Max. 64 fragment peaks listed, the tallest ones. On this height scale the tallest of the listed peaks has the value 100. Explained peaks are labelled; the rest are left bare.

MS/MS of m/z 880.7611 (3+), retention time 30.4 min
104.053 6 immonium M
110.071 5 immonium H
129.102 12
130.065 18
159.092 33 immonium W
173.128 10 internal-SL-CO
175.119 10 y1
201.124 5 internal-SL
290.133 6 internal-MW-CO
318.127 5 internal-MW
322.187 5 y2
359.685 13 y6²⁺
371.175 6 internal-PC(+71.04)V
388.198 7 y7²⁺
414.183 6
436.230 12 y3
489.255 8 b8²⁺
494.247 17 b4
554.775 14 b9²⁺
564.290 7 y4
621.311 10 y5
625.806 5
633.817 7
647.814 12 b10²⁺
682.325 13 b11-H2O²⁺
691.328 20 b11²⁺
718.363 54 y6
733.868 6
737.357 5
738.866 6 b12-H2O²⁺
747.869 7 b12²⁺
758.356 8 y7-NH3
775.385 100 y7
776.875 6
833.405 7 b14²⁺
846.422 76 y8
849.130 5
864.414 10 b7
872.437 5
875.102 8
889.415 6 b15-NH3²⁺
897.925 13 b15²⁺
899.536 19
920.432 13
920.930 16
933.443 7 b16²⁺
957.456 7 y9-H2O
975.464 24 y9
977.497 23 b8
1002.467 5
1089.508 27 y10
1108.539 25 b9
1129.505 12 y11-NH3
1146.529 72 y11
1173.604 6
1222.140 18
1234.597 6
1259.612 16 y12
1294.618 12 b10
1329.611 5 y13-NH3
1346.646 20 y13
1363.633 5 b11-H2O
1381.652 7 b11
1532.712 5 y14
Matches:
* NKNHPC(+71.04)VIMWSLGNEAGPGQNFR, leaning, 70%
* none of these, doubtful, 30%
Observed mass: 2639.261 Da

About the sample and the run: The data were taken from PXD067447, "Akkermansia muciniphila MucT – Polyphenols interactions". Source organism: Akkermansia muciniphila ATCC BAA-835. Experimental condition: strain: MucT (ATCC BAA-835); material: cells; medium: basal medium; treatment: vehicle control; time: 21 h. Peptides were generated by digestion with trypsin. Run on Orbitrap Exploris 480, fragmented with HCD.